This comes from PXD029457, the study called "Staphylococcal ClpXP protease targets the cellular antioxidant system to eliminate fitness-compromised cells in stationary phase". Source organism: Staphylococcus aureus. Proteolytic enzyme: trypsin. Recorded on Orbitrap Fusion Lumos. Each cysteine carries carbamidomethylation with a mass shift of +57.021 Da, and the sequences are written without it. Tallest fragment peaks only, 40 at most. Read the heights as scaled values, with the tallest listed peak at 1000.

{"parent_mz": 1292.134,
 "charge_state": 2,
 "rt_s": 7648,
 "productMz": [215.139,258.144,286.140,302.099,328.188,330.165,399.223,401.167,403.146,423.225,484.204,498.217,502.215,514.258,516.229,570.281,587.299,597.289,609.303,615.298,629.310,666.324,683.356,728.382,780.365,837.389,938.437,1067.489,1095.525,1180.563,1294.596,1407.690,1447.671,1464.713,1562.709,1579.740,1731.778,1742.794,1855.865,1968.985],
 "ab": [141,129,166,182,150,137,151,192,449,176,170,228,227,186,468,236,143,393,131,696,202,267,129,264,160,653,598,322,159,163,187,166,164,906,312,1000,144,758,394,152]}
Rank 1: LTDADVILYN[Deamidated]GLNLETGNGWFEK
Assignment confidence: high, 99%
Backbone bonds with an ion: 17 of 22 | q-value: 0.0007 | Order not fixed by the main ion series: L1-T2, A4-D5, L14-E15, F21-K23
Identified fragments: 215.139 b2, 258.144 y2-H2O, 286.140 internal ADV, 302.099 internal DAD, 328.188 internal DVI, 330.165 b3, 399.223 internal ADVI, 401.167 internal DADV, 403.146 internal TDAD, 423.225 y3, 498.217 b5-H2O, 516.229 b5, 587.299 a6, 597.289 b6-H2O, 609.303 y4, 615.298 b6, 666.324 y5, 728.382 b7, 780.365 y6, 837.389 y7, 938.437 y8, 1180.563 y10, 1294.596 y11, 1407.690 y12, 1447.671 y13-NH3, 1464.713 y13, 1562.709 y14-NH3, 1579.740 y14, 1742.794 y15, 1968.985 y17